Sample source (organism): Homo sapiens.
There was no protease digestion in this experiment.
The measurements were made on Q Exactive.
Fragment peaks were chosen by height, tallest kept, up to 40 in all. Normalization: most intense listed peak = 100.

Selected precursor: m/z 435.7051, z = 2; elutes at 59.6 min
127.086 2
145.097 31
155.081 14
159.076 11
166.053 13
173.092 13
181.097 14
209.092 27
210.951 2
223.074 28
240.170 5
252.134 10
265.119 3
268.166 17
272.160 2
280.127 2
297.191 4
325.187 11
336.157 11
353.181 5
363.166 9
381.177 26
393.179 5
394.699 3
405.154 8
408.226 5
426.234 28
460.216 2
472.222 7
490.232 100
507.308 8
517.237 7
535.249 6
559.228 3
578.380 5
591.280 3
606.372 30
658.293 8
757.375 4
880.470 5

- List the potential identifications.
  [-17.0265]-QPATPGLGM[+15.9949]
Certainty: secure

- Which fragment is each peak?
  127.09 internal PG-CO, 145.10 internal AT-CO, 155.08 internal PG, 159.08 y2-CH4SO, 166.05 y1, 173.09 internal AT, 181.10 a2, 209.09 b2, 223.07 y2, 252.13 a3, 268.17 internal PGL, 272.16 y3-CH4SO, 280.13 b3, 325.19 internal PGLG, 336.16 y3, 353.18 a4, 363.17 b4-H2O, 381.18 b4, 393.18 y4, 426.23 y5-CH4SO, 460.22 b5-H2O, 490.23 y5, 517.24 b6-H2O, 535.25 b6, 591.28 y6